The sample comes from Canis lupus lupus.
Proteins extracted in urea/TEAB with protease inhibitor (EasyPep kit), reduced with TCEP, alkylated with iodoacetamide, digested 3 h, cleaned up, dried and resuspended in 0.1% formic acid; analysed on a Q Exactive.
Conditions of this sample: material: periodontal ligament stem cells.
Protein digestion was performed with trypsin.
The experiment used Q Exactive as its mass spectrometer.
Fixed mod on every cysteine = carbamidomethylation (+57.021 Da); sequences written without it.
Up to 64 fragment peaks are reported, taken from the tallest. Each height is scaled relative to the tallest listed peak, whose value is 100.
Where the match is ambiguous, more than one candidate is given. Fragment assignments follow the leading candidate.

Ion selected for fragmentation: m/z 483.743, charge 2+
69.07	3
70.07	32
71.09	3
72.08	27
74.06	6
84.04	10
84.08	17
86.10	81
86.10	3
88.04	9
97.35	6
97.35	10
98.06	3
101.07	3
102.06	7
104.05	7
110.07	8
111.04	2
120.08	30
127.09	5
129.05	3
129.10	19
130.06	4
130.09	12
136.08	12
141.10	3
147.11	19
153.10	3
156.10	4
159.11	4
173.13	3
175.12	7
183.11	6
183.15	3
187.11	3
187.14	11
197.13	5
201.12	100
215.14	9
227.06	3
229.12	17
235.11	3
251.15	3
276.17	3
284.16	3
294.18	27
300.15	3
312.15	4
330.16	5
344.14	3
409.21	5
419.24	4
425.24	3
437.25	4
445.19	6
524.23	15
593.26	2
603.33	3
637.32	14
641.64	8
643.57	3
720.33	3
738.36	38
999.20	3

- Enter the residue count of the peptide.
  It has 8 residues.

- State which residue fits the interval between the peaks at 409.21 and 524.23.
  Gap of 115.02 observed, consistent with residue mass 115.03 for aspartate (D).

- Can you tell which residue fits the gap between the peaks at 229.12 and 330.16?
  Spacing 101.04 -> threonine (T), residue mass 101.05.

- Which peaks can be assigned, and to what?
  immonium T: 74.06
immonium K-NH3: 84.08
immonium L/I: 86.10
a1: 88.04
immonium F: 120.08
y1-H2O: 129.10
y1-NH3: 130.09
y1: 147.11
internal LT-CO: 187.14
internal LT-H2O: 197.13
a2: 201.12
internal LT: 215.14
b2: 229.12
y2-H2O: 276.17
y2: 294.18
b3-H2O: 312.15
b3: 330.16
internal LDD: 344.14
y3: 409.21
b4-H2O: 425.24
internal TLDD: 445.19
y4: 524.23
y5: 637.32
y6: 738.36

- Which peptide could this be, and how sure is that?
  DLTLDDFK (near certain, 99%)